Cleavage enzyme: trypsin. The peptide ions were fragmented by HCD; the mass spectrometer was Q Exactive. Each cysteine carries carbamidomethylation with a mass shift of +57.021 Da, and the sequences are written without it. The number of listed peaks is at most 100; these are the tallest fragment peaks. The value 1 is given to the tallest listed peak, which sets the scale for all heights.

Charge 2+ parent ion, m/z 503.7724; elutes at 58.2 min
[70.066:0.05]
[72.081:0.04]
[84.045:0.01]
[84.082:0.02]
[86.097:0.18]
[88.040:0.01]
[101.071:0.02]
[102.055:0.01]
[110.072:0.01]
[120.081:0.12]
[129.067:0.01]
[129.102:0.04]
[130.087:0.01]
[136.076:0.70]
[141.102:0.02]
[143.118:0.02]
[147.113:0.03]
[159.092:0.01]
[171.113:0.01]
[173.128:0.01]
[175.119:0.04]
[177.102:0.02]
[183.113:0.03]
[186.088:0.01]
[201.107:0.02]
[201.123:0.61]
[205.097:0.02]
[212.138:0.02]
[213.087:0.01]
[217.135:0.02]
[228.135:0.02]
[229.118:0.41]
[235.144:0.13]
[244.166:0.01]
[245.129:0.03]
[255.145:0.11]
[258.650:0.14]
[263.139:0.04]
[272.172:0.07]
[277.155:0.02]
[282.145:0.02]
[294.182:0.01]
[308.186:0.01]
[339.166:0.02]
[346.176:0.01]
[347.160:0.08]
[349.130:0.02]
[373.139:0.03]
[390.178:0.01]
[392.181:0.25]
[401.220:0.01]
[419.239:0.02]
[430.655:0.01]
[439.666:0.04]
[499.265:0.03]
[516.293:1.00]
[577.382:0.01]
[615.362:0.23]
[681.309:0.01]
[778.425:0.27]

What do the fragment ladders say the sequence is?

The neutral mass calculated from the precursor m/z 503.7724 and charge 2+ is 1005.530 Da.

y series | from C-terminus | start H2O + H+ (19.018):
y1 175.119: +156.101 = R
y2 272.172: +97.053 = P
y3 419.239: +147.067 = F
y4 516.293: +97.054 = P
y5 615.362: +99.069 = V
y6 778.425: +163.063 = Y
How far from the last y ion to MH+? 228.11 = possibly D + L/I, or E + V, or M + P (order not shown)

b ions read from the N-terminal end; the starting point is a proton (1.007):
b2 229.118: +228.111 = possibly D + L/I, or E + V, or M + P (order not shown)
b3 392.181: +163.063 = Y

The steps fix <228.111>YVPFPR, where a mass stands for residues that they leave open.

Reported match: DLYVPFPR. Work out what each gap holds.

228.111 = DL (calculated 228.111)
The whole peptide comes to 1005.528 Da, against 1005.530 measured.

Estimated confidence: 0.99
Peak annotations:
516.293,y4
136.076,imm Y
201.123,a2
229.118,b2
778.425,y6
392.181,b3
615.362,y5
86.097,imm L/I
258.650,y4 2+
235.144,YV-CO internal
120.081,imm F
255.145,y2-NH3
272.172,y2
70.066,imm P
175.119,y1
72.081,imm V
263.139,YV internal
499.265,y4-NH3
245.129,PF internal
419.239,y3
217.135,PF-CO internal
277.155,LY internal
88.040,a1
308.186,y5 2+